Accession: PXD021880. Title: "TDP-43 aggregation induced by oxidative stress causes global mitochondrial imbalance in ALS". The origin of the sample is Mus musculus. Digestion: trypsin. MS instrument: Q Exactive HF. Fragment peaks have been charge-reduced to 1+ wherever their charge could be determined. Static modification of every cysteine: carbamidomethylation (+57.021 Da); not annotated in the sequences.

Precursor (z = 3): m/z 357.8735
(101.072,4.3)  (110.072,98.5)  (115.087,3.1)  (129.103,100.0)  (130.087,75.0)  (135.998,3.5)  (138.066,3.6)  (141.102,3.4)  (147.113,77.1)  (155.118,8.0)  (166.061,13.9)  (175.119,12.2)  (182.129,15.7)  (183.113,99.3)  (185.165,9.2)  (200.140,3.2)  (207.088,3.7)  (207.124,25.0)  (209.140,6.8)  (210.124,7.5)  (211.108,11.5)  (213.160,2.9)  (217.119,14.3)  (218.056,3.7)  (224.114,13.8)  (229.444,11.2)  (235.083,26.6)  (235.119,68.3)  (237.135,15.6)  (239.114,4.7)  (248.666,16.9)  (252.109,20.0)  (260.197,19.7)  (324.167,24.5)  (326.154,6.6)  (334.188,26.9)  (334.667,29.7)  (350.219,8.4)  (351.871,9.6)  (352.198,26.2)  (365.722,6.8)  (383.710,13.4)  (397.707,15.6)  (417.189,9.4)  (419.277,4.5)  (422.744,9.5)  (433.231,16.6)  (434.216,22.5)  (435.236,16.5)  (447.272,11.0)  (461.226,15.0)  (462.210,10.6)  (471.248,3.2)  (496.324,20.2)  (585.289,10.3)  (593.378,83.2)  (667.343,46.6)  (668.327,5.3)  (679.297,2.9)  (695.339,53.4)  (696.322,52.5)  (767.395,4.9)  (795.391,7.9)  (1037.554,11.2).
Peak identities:
101.072: a1
110.072: imm. H
129.103: y1-H2O
130.087: y1-NH3
147.113: y1
185.165: int. VI-CO
200.140: a2
207.124: int. HP-CO
209.140: int. HV-CO
210.124: b2-H2O
211.108: b2-NH3
213.160: int. VI
224.114: int. NH-CO
235.119: int. HP
237.135: int. HV
248.666: y4 2+
252.109: int. NH
260.197: y2
324.167: b3-H2O
334.188: int. PHV
350.219: int. HVI
351.871: precursor-H2O 3+
352.198: precursor-NH3 3+
365.722: y6 2+
397.707: b7-H2O 2+
422.744: y7 2+
447.272: int. PHVI
461.226: b4-H2O
462.210: b4-NH3
471.248: int. HPHV
496.324: y4
593.378: y5
695.339: b6-H2O
696.322: b6-NH3
795.391: b7-NH3
Top hit: QVNHPHVIK
Confidence: confident
Modified residues: none
Chemical formula: C48H78N16O12
Theoretical neutral mass: 1070.5985 Da
Precursor mass error: +0.1 ppm
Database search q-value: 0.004
Source protein: Proto-oncogene tyrosine-protein kinase receptor Ret (Ret, P35546)
Location: 782-790
Taxon: Mus musculus
Observed mass: 1070.599 Da